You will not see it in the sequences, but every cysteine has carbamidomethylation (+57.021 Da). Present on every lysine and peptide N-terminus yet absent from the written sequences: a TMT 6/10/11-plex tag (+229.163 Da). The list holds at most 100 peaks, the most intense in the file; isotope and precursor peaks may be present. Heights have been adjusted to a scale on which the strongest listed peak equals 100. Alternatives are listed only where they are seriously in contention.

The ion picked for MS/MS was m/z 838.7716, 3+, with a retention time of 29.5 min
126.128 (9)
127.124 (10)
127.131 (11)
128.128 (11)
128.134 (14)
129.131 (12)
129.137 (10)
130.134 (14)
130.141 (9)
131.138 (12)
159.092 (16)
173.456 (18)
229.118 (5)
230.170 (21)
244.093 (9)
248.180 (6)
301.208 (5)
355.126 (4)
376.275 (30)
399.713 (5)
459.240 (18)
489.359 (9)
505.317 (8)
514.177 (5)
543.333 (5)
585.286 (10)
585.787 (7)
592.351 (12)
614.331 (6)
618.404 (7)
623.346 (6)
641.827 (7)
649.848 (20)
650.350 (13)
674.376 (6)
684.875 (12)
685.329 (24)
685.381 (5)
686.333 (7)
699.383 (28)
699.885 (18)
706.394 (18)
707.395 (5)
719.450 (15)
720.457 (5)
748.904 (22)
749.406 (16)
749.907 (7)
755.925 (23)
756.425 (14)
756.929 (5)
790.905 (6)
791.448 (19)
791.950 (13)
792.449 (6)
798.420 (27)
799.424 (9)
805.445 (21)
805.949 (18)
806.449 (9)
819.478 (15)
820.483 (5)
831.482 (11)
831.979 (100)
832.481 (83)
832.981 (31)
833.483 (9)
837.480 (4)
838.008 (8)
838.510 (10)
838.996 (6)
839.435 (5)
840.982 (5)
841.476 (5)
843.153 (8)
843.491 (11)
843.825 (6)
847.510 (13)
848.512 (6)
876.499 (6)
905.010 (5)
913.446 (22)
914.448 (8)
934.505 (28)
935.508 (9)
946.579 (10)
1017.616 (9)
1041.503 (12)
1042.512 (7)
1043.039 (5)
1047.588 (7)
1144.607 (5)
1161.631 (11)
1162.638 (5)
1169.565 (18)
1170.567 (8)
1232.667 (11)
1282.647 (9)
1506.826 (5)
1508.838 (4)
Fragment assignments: [(126.13, "reporter"), (127.12, "reporter"), (127.13, "reporter"), (128.13, "reporter"), (128.13, "reporter"), (129.13, "reporter"), (129.14, "reporter"), (130.13, "reporter"), (130.14, "reporter"), (131.14, "reporter"), (230.17, "whole tag"), (376.28, "y1"), (459.24, "b2"), (505.32, "y2"), (592.35, "y3"), (685.33, "b4"), (686.33, "b4+i"), (706.39, "y4"), (707.40, "y4+i"), (798.42, "b5"), (799.42, "b5+i"), (819.48, "y5"), (820.48, "y5+i"), (913.45, "b6"), (914.45, "b6+i"), (934.51, "y6"), (935.51, "y6+i"), (1041.50, "b7"), (1042.51, "b7+i"), (1047.59, "y7"), (1144.61, "y8-NH3"), (1161.63, "y8"), (1162.64, "y8+i"), (1169.57, "b8"), (1170.57, "b8+i"), (1232.67, "y9"), (1282.65, "b9")]
First choice: NDPELDQQLANLDLNSEK [almost certain]
Mods: only the fixed ones
Formula: C101[13C]8H178N26[15N]2O39
Mass error: -3.4 ppm
Explained intensity: 37%
Bond coverage: 15 of 17
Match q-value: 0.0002
Measured neutral mass: 2513.293 Da

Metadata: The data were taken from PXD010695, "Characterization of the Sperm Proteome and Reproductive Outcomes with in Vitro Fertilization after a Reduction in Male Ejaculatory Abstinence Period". The sample was obtained from Homo sapiens. Sample details: material: sperm from semen; clinical group: normal. The protease here was trypsin. Run on Orbitrap Fusion, fragmented with HCD.